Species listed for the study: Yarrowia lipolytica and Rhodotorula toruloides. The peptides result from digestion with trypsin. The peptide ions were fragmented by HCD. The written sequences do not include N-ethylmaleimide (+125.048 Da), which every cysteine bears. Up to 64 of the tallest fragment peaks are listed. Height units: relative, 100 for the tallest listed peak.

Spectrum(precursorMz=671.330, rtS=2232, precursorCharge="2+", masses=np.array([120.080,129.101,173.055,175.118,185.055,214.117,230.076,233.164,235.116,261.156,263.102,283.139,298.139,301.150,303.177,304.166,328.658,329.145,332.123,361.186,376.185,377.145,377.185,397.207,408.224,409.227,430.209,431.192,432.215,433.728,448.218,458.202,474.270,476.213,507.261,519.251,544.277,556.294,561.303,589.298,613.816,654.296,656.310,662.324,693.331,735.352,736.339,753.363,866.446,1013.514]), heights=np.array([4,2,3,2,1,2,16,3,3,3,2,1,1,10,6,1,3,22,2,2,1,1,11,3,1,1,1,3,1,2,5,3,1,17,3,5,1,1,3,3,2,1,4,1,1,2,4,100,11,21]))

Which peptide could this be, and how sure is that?
  DGGVFIPHSEQR | 99%

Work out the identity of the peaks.
ion	m/z
imm(F)	120.080
b2	173.055
y1	175.118
internal GGV	214.117
b3	230.076
internal PH	235.116
a4	301.150
y2	303.177
internal GVF	304.166
b4	329.145
internal GGVF	361.186
y6²⁺	377.185
y3	432.215
y7²⁺	433.728
a5	448.218
b5-H2O	458.202
b5	476.213
y8²⁺	507.261
y4	519.251
a6	561.303
b6	589.298
y11²⁺	613.816
y5	656.310
parent-H2O²⁺	662.324
y6-H2O	735.352
y6-NH3	736.339
y6	753.363
y7	866.446
y8	1013.514